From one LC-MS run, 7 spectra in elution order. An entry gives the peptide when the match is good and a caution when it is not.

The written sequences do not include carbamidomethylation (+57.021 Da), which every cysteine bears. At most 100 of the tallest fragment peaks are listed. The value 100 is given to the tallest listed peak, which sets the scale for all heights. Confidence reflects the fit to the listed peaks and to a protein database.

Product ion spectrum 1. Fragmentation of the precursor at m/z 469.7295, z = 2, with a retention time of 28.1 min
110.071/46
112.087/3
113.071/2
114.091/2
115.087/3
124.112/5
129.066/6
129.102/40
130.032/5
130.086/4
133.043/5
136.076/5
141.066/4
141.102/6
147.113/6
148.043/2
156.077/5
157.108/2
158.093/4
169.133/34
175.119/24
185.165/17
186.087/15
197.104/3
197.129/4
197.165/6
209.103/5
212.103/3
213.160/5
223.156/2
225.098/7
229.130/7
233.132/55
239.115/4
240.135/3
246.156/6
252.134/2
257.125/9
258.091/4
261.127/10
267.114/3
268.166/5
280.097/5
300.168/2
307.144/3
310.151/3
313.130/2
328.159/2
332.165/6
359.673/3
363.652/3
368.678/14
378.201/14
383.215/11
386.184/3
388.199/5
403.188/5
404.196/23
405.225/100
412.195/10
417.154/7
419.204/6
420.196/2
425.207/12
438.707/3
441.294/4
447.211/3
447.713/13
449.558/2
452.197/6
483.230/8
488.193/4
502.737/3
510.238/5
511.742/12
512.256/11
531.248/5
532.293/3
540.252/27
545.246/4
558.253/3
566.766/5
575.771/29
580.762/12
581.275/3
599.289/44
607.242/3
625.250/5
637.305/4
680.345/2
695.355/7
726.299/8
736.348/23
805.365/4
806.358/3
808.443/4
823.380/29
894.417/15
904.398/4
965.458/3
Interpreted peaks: 280.097 = y2 +CT | 417.154 = y3 +H | 488.193 = y4 +A | 625.250 = y5 +H | 313.130 = y5²⁺ | 726.299 = y6 +T | 363.652 = y6²⁺ | 420.196 = y7²⁺ +L | 213.160 = b2 +VL | 607.242 = y5-H2O | 185.165 = a2 | 110.071 = imm H | 133.043 = imm C(cam)
Proposed peptide: VLTHAHCT
Confidence in the match: 0.80

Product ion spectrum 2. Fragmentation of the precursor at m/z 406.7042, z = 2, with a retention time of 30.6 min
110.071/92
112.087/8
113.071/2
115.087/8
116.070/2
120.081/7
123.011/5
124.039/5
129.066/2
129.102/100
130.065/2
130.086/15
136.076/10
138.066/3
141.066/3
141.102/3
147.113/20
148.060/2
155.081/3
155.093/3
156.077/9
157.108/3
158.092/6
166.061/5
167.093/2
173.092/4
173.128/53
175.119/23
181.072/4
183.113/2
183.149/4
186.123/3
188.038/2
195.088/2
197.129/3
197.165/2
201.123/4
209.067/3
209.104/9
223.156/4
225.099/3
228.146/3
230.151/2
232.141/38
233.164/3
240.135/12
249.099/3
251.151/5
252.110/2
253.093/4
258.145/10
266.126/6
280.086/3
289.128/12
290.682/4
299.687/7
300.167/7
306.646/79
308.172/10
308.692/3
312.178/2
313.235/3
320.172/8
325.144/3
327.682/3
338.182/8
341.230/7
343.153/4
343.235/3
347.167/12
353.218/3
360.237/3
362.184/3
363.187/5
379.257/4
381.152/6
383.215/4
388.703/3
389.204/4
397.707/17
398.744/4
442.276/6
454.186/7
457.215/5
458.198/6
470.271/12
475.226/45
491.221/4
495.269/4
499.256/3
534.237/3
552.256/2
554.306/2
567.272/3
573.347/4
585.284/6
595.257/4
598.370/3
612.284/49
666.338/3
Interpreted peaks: 175.119 = y1 +R | 232.141 = y2 +G | 347.167 = y3 +D | 475.226 = y4 +Q | 612.284 = y5 +H | 306.646 = y5²⁺ | 363.187 = y6²⁺ +I | 201.123 = b2 +SI | 338.182 = b3 +H | 157.108 = y1-H2O | 158.092 = y1-NH3 | 457.215 = y4-H2O | 458.198 = y4-NH3 | 595.257 = y5-NH3 | 183.113 = b2-H2O | 320.172 = b3-H2O | 173.128 = a2 | 223.156 = internal IH-CO | 251.151 = internal IH | 266.126 = internal HQ | 381.152 = internal HQD | 110.071 = imm H | 112.087 = imm R-NH3
Proposed peptide: SIHQDGR
Confidence in the match: 0.99
Matched intensity: 50%; Residues whose order the peaks leave open: none

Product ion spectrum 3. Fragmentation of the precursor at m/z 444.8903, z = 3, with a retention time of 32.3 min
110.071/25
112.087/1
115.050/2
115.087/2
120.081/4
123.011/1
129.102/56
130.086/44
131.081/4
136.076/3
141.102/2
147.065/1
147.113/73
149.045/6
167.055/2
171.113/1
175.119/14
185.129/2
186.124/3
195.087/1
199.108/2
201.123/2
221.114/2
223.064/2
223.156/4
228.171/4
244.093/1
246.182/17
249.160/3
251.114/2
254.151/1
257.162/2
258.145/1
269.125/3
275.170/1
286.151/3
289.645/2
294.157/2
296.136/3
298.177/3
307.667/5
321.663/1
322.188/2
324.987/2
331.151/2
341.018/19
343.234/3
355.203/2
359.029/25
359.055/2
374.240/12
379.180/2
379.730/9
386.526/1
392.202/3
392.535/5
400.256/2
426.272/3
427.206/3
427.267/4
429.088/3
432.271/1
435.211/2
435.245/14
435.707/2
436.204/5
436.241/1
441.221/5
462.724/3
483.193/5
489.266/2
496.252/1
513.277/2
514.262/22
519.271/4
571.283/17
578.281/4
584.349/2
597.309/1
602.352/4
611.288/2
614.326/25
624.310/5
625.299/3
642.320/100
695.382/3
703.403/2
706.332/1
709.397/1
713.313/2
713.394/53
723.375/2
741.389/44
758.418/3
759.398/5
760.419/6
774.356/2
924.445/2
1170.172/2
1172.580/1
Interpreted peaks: 175.119 = y1 +R | 441.221 = y3 +HE | 221.114 = y3²⁺ | 578.281 = y4 +H | 289.645 = y4²⁺ | 706.332 = y5 +Q | 427.206 = y6²⁺ +F | 924.445 = y7 +A | 462.724 = y7²⁺ | 519.271 = y8²⁺ +I | 392.202 = y9³⁺ +H | 296.136 = b3 +SAH | 286.151 = y2-H2O | 131.081 = a2 | 110.071 = imm H | 112.087 = imm R-NH3 | 120.081 = imm F
Proposed peptide: SAHIAFQHHER
Confidence in the match: 0.85
Matched intensity: 11%; Residues whose order the peaks leave open: S1-A2, H9-E10

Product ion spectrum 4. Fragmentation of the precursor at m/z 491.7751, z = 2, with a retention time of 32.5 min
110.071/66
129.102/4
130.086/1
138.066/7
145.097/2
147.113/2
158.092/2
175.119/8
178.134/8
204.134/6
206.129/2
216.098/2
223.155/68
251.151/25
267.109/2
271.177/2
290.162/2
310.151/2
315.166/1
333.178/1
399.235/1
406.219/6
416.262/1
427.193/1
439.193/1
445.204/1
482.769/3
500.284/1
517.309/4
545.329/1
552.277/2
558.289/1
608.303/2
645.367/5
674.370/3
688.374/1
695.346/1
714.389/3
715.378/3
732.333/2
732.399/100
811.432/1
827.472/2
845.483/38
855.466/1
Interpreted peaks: 175.119 = y1 +R | 416.262 = y3 +QI | 517.309 = y4 +T | 645.367 = y5 +Q | 732.399 = y6 +S | 845.483 = y7 +I | 251.151 = b2 +HI | 695.346 = b6 | 158.092 = y1-NH3 | 271.177 = y2-NH3 | 399.235 = y3-NH3 | 500.284 = y4-NH3 | 714.389 = y6-H2O | 715.378 = y6-NH3 | 827.472 = y7-H2O | 223.155 = a2 | 482.769 = precursor-H2O²⁺ | 216.098 = internal SQ | 445.204 = internal SQTQ | 110.071 = imm H
Proposed peptide: HISQTQIR
Confidence in the match: 0.99
Matched intensity: 84%; Residues whose order the peaks leave open: none

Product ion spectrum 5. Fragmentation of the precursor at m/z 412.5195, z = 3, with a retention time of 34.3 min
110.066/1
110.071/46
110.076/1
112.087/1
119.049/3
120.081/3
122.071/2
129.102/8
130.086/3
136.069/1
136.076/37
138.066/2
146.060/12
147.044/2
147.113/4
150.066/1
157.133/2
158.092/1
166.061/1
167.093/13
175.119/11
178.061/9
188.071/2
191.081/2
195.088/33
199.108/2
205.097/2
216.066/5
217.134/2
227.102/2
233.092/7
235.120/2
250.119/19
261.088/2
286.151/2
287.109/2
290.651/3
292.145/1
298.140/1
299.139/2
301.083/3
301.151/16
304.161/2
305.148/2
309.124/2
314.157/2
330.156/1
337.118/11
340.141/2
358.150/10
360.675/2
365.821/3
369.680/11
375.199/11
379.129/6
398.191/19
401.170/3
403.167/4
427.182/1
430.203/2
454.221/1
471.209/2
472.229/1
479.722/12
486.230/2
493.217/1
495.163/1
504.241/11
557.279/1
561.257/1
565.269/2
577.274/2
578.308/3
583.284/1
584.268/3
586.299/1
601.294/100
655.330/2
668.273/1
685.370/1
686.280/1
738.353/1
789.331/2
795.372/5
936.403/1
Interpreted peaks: 175.119 = y1 +R | 304.161 = y2 +E | 375.199 = y3 +A | 504.241 = y4 +E | 601.294 = y5 +P | 301.151 = y5²⁺ | 738.353 = y6 +H | 369.680 = y6²⁺ | 795.372 = y7 +G | 398.191 = y7²⁺ | 479.722 = y8²⁺ +Y | 561.257 = y9²⁺ +Y | 158.092 = y1-NH3 | 286.151 = y2-H2O | 486.230 = y4-H2O | 583.284 = y5-H2O | 584.268 = y5-NH3 | 292.145 = y5-H2O²⁺ | 360.675 = y6-H2O²⁺ | 471.209 = y8-NH3²⁺ | 261.088 = b2-NH3 | 309.124 = b5-H2O²⁺ | 250.119 = a2 | 167.093 = internal GH-CO | 195.088 = internal GH | 199.108 = internal PE-CO | 227.102 = internal PE | 235.120 = internal HP | 298.140 = internal PEA | 358.150 = internal YGH | 427.182 = internal PEAE | 110.071 = imm H | 112.087 = imm R-NH3 | 136.076 = imm Y
Proposed peptide: NYYGHPEAER
Confidence in the match: 0.99
Matched intensity: 73%; Residues whose order the peaks leave open: none

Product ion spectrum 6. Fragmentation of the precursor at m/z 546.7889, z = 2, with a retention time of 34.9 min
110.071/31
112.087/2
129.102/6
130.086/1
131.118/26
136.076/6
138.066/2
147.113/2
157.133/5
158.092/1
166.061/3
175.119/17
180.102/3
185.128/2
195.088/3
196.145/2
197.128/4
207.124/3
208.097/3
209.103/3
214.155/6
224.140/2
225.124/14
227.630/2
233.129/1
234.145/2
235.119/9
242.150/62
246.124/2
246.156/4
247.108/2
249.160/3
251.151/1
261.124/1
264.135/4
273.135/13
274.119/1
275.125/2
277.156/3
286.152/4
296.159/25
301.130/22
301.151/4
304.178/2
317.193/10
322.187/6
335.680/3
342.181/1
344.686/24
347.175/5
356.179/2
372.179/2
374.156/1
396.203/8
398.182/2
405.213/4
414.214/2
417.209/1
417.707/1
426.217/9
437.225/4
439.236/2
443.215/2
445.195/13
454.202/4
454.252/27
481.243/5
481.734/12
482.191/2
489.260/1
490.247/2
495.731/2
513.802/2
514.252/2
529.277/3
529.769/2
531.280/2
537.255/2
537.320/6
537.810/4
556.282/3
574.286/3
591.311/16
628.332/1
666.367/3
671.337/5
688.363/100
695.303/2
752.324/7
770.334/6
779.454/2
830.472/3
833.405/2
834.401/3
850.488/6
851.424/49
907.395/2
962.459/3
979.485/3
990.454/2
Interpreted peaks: 175.119 = y1 +R | 246.156 = y2 +A | 317.193 = y3 +A | 454.252 = y4 +H | 227.630 = y4²⁺ | 591.311 = y5 +H | 296.159 = y5²⁺ | 688.363 = y6 +P | 344.686 = y6²⁺ | 851.424 = y7 +Y | 426.217 = y7²⁺ | 979.485 = y8 +Q | 490.247 = y8²⁺ | 242.150 = b2 +LQ | 405.213 = b3 +Y | 158.092 = y1-NH3 | 437.225 = y4-NH3 | 574.286 = y5-NH3 | 671.337 = y6-NH3 | 834.401 = y7-NH3 | 417.707 = y7-NH3²⁺ | 962.459 = y8-NH3 | 481.734 = y8-NH3²⁺ | 224.140 = b2-H2O | 225.124 = b2-NH3 | 214.155 = a2 | 207.124 = internal PH-CO | 209.103 = internal HA | 233.129 = internal YP-CO | 235.119 = internal PH | 261.124 = internal YP | 275.125 = internal HH | 372.179 = internal PHH | 398.182 = internal YPH | 443.215 = internal PHHA | 514.252 = internal PHHAA | 110.071 = imm H | 112.087 = imm R-NH3 | 136.076 = imm Y
Proposed peptide: LQYPHHAAR
Confidence in the match: 0.99
Matched intensity: 66%; Residues whose order the peaks leave open: none

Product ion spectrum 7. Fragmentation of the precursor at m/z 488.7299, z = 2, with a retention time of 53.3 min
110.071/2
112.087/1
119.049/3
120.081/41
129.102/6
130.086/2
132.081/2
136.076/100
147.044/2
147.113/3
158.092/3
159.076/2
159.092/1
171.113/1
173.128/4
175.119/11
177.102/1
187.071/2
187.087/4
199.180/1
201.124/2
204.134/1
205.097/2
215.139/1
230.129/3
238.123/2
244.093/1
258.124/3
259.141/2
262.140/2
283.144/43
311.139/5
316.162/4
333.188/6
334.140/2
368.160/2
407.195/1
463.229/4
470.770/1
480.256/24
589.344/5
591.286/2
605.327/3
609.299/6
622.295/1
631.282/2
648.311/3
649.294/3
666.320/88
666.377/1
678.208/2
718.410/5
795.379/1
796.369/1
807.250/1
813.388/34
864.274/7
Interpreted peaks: 175.119 = y1 +R | 333.188 = y3 +GT | 480.256 = y4 +F | 609.299 = y5 +E | 666.320 = y6 +G | 813.388 = y7 +F | 407.195 = y7²⁺ | 311.139 = b2 +YF | 368.160 = b3 +G | 158.092 = y1-NH3 | 259.141 = y2-NH3 | 316.162 = y3-NH3 | 463.229 = y4-NH3 | 591.286 = y5-H2O | 648.311 = y6-H2O | 649.294 = y6-NH3 | 795.379 = y7-H2O | 796.369 = y7-NH3 | 283.144 = a2 | 159.076 = internal GT | 177.102 = internal FG-CO | 187.071 = internal GE | 205.097 = internal FG | 334.140 = internal FGE | 112.087 = imm R-NH3 | 120.081 = imm F | 136.076 = imm Y
Proposed peptide: YFGEFGTR
Confidence in the match: 0.99
Matched intensity: 84%; Residues whose order the peaks leave open: G6-T7

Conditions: The digesting enzyme was trypsin. Instrument and fragmentation method: Orbitrap Exploris 480, HCD.